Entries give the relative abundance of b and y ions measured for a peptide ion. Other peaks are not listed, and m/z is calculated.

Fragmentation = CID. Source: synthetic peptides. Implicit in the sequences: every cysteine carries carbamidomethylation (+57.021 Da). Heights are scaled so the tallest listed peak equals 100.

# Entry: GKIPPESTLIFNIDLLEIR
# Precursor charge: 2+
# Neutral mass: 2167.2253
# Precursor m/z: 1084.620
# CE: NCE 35
396.26|1% <b(4)>
417.25|1% <y(3)>
493.31|1% <b(5)>
530.33|1% <y(4)>
592.34|1% <b(11)++>
622.36|1% <b(6)>
623.36|1% <y(10)++>
643.41|4% <y(5)>
649.36|1% <b(12)++>
709.39|1% <b(7)>
730.43|1% <y(12)++>
758.44|2% <y(6)>
763.42|1% <b(14)++>
810.44|1% <b(8)>
838.47|1% <y(14)++>
871.52|1% <y(7)>
876.50|1% <b(16)++>
886.99|1% <y(15)++>
923.52|1% <b(9)>
935.52|100% <y(16)++>
985.57|2% <y(8)>
992.06|5% <y(17)++>
997.56|1% <b(18)++>
1036.60|3% <b(10)>
1056.11|1% <y(18)++>
1132.64|5% <y(9)>
1183.67|1% <b(11)>
1245.72|3% <y(10)>
1297.72|1% <b(12)>
1358.80|1% <y(11)>
1410.80|1% <b(13)>
1459.85|1% <y(12)>
1525.83|2% <b(14)>
1546.88|2% <y(13)>
1638.91|1% <b(15)>
1675.93|1% <y(14)>
1751.99|1% <b(16)>
1772.98|1% <y(15)>
1870.03|3% <y(16)>
1881.04|1% <b(17)>
1983.12|1% <y(17)>
1994.12|1% <b(18)>
END

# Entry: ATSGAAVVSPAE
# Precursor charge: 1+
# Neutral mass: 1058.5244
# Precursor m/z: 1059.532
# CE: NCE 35
316.15|6% <y(3)>
317.15|1% <b(4)>
388.18|3% <b(5)>
403.18|13% <y(4)>
459.22|6% <b(6)>
502.25|5% <y(5)>
558.29|38% <b(7)>
601.32|11% <y(6)>
657.36|69% <b(8)>
672.36|8% <y(7)>
743.39|2% <y(8)>
744.39|100% <b(9)>
800.41|4% <y(9)>
841.44|6% <b(10)>
887.45|9% <y(10)>
912.48|35% <b(11)>
988.49|1% <y(11)>
END

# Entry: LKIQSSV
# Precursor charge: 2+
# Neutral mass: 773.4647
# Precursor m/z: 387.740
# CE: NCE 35
118.09|9% <y(1)>
205.12|14% <y(2)>
242.17|84% <b(4)++>
242.19|84% <b(2)>
285.68|1% <b(5)++>
292.15|64% <y(3)>
329.20|11% <b(6)++>
331.20|1% <y(6)++>
355.27|16% <b(3)>
420.21|12% <y(4)>
483.33|84% <b(4)>
533.29|100% <y(5)>
570.36|15% <b(5)>
657.39|40% <b(6)>
661.39|16% <y(6)>
END

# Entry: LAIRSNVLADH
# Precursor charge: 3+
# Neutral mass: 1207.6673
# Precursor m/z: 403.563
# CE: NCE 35
156.08|2% <y(1)>
171.57|1% <y(3)++>
185.13|13% <b(2)>
228.12|5% <y(4)++>
271.10|1% <y(2)>
271.18|1% <b(5)++>
277.65|1% <y(5)++>
298.21|1% <b(3)>
328.20|3% <b(6)++>
334.67|1% <y(6)++>
342.14|16% <y(3)>
377.73|13% <b(7)++>
378.19|13% <y(7)++>
434.27|3% <b(8)++>
454.31|1% <b(4)>
455.22|29% <y(4)>
456.24|15% <y(8)++>
469.79|1% <b(9)++>
512.78|100% <y(9)++>
527.31|1% <b(10)++>
541.35|1% <b(5)>
548.30|48% <y(10)++>
554.29|2% <y(5)>
655.39|5% <b(6)>
668.34|1% <y(6)>
754.46|7% <b(7)>
755.37|3% <y(7)>
867.54|1% <b(8)>
END

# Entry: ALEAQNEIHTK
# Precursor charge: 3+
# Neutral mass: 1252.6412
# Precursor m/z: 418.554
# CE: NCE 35
147.11|1% <y(1)>
185.13|9% <b(2)>
193.11|1% <y(3)++>
248.16|1% <y(2)>
249.66|1% <y(4)++>
314.17|1% <b(3)>
314.18|1% <y(5)++>
371.20|1% <y(6)++>
385.21|1% <b(4)>
385.22|1% <y(3)>
435.23|1% <y(7)++>
470.75|8% <y(8)++>
498.30|1% <y(4)>
503.75|1% <b(9)++>
513.27|1% <b(5)>
535.27|100% <y(9)++>
554.28|1% <b(10)++>
591.81|5% <y(10)++>
627.31|1% <b(6)>
627.35|1% <y(5)>
741.39|1% <y(6)>
756.35|1% <b(7)>
869.44|1% <b(8)>
869.45|1% <y(7)>
940.48|1% <y(8)>
1006.50|1% <b(9)>
END

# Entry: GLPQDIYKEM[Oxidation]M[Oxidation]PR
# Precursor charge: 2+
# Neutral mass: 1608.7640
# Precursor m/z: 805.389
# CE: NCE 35
268.17|1% <b(3)>
272.17|1% <y(2)>
396.22|1% <b(4)>
412.19|1% <y(6)++>
419.21|5% <y(3)>
458.25|1% <b(8)++>
511.25|1% <b(5)>
550.27|1% <y(8)++>
566.24|3% <y(4)>
596.29|1% <b(10)++>
607.78|2% <y(9)++>
624.34|4% <b(6)>
669.81|1% <b(11)++>
671.81|1% <y(10)++>
695.29|7% <y(5)>
718.33|1% <b(12)++>
720.34|100% <y(11)++>
787.40|14% <b(7)>
823.38|5% <y(6)>
915.49|1% <b(8)>
986.44|11% <y(7)>
1044.54|3% <b(9)>
1099.53|5% <y(8)>
1191.57|1% <b(10)>
1214.55|3% <y(9)>
1338.61|1% <b(11)>
1342.61|1% <y(10)>
1435.66|1% <b(12)>
1439.67|1% <y(11)>
END

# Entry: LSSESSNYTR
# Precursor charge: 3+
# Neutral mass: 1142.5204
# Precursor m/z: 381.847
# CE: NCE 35
138.59|1% <y(2)++>
175.12|1% <y(1)>
201.12|7% <b(2)>
220.12|2% <y(3)++>
276.17|5% <y(2)>
277.14|5% <y(4)++>
288.16|1% <b(3)>
320.66|2% <y(5)++>
364.17|100% <y(6)++>
417.20|5% <b(4)>
428.69|1% <y(7)++>
439.23|13% <y(3)>
472.21|5% <y(8)++>
504.23|5% <b(5)>
515.73|1% <y(9)++>
553.27|6% <y(4)>
591.26|4% <b(6)>
640.30|1% <y(5)>
705.30|1% <b(7)>
727.34|1% <y(6)>
END

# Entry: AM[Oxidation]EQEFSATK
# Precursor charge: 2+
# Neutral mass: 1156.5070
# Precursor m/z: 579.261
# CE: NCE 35
219.08|20% <b(2)>
248.16|8% <y(2)>
277.15|2% <y(5)++>
319.20|8% <y(3)>
348.12|10% <b(3)>
406.23|29% <y(4)>
470.22|1% <y(8)++>
476.18|8% <b(4)>
543.74|25% <y(9)++>
553.30|28% <y(5)>
605.22|10% <b(5)>
682.34|29% <y(6)>
752.29|11% <b(6)>
810.40|30% <y(7)>
839.32|5% <b(7)>
910.36|6% <b(8)>
939.44|100% <y(8)>
1011.41|7% <b(9)>
1086.48|1% <y(9)>
END